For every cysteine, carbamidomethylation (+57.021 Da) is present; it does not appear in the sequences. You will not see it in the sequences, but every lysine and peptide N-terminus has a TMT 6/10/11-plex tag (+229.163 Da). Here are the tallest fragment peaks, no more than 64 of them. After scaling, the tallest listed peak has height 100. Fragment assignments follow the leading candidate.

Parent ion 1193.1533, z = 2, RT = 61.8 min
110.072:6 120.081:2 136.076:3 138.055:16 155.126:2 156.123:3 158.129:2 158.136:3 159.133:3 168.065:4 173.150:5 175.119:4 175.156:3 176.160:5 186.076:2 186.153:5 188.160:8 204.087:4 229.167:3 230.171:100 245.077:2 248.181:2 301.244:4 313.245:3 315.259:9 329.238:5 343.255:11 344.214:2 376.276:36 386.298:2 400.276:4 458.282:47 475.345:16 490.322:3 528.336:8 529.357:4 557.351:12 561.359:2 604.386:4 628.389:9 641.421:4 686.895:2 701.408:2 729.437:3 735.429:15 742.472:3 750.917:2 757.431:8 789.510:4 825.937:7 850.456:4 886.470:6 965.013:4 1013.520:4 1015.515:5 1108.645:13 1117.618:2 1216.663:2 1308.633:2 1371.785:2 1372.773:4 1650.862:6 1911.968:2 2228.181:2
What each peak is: 376.28 y1 | 475.35 y2 | 604.39 y3 | 735.43 y4 | 850.46 y5 | 1013.52 y6 | 343.26 b1 | 458.28 b2 | 557.35 b3 | 628.39 b4 | 757.43 b5 | 886.47 b6 | 1015.52 b7 | 1372.77 b8 | 686.90 b8++ | 1650.86 b10 | 825.94 b10++ | 315.26 a1 | 529.36 a3 | 729.44 a5 | 136.08 Imm-Y | 230.17 tag ion
Likeliest peptide: IDVAEEEKYDMEVK - 99%
Intensity explained: 66%
Bond coverage: 13 of 13
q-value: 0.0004
From protein: Troponin I, fast skeletal muscle (Tnni2, P13412)
Species: Mus musculus
Order not shown by the fragments: none

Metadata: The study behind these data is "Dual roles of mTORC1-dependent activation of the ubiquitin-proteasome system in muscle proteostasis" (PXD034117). Sample source (organism): Mus musculus. Recorded for this sample: material: skeletal muscle. Enzymatic digestion was performed using trypsin. Instrument | Q Exactive HF.